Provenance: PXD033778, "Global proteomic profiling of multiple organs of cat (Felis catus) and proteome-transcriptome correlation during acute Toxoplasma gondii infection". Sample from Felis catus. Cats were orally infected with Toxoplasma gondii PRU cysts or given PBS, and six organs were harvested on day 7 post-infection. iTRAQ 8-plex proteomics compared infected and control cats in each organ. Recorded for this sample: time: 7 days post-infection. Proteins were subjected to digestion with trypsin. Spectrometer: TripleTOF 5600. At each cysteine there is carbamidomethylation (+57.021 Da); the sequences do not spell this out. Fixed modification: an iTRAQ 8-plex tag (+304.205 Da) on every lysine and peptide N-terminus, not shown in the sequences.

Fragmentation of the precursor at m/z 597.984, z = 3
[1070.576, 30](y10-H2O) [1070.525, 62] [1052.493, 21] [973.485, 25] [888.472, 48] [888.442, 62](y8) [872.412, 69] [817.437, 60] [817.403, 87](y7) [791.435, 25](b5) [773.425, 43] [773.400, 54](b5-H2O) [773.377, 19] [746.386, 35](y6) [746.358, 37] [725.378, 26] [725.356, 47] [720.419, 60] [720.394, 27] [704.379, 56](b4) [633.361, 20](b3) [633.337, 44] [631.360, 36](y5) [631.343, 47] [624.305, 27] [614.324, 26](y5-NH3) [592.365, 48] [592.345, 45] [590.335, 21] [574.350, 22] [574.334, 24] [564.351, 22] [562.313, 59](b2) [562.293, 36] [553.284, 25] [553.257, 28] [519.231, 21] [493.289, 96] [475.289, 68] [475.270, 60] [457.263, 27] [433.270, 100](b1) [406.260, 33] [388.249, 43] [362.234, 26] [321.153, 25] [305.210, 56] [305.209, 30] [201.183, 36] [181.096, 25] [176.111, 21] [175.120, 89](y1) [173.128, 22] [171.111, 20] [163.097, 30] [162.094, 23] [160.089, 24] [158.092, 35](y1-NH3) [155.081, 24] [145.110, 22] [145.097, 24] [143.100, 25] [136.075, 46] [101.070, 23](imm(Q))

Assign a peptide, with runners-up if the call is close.
  QEAASLAADNTQLR: 99%

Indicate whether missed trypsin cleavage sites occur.
There are none.